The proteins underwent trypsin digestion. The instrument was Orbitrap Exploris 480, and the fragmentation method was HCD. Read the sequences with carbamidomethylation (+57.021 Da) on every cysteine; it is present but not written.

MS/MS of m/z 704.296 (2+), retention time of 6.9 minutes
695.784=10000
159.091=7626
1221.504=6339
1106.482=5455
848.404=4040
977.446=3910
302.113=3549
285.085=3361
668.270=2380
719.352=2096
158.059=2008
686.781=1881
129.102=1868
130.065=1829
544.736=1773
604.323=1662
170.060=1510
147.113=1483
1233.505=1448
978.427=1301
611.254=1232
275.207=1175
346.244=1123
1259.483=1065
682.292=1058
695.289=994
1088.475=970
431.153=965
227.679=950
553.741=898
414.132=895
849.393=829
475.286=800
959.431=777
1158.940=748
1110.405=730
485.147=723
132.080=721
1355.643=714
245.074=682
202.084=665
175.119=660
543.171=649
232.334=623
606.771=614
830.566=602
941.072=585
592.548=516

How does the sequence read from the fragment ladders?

Precursor record: m/z 704.296 | charge 2+ | neutral mass 1406.577 Da.

y ladder (C-terminus first), start = water + proton (19.018):
y1 147.113: +128.095 = K
y2 275.207: +128.094 = K
y3 346.244: +71.037 = A
y4 475.286: +129.042 = E
y5 604.323: +129.037 = E
y6 719.352: +115.029 = D
y7 848.404: +129.052 = E
y8 977.446: +129.042 = E
y9 1106.482: +129.036 = E
y10 1221.504: +115.022 = D
What is left from the last y ion to MH+: 186.08 = W

Reading from the N-terminal end, the b series starts at a proton (1.007):
b2 302.113: +301.106 = a gap that could be D + W
b3 431.153: +129.040 = E

Result: WDEEEDEEAKK, 1406.584 Da (calculated).

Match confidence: 99%
Fragment assignments: 129.102 = y1-H2O; 147.113 = y1; 159.091 = Imm-W; 245.074 = DE internal; 275.207 = y2; 302.113 = b2; 346.244 = y3; 431.153 = b3; 475.286 = y4; 544.736 = y9-H2O^2; 553.741 = y9^2; 604.323 = y5; 611.254 = y10^2; 695.289 = p-H2O^2; 695.784 = p-NH3^2; 719.352 = y6; 848.404 = y7; 959.431 = y8-H2O; 977.446 = y8; 1088.475 = y9-H2O; 1106.482 = y9; 1221.504 = y10